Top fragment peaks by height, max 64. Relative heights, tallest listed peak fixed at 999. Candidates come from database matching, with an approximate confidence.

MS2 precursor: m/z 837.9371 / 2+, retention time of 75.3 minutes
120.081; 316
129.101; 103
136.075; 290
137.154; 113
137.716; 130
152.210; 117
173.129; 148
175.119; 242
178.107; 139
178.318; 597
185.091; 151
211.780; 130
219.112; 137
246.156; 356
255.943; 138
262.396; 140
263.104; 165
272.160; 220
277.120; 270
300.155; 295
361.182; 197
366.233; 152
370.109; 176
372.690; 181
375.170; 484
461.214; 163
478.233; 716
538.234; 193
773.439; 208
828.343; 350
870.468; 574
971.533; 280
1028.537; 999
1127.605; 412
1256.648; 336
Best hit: SIAFEVGTPLEVAGER
Assignment confidence: confident
Mods: none | Precursor mass error: -1.7 ppm | Matched intensity: 39% | Backbone bonds with an ion: 7 of 15 | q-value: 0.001 | Measured neutral mass: 1673.860 Da | Cleavage: one end was not made by the enzyme
Ions assigned:
175.119 y1
361.182 y3
870.468 y8
1028.537 y10
1127.605 y11
1256.648 y12
272.160 b3
173.129 a2
300.155 int(EVA)
120.081 immonium F

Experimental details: Species in the dataset: Yarrowia lipolytica and Rhodotorula toruloides. Experimental condition: strain: IFO0880; material: cells; method: label-free data-dependent acquisition, Orbitrap Fusion Lumos. The peptides result from digestion with trypsin. Acquired with HCD fragmentation.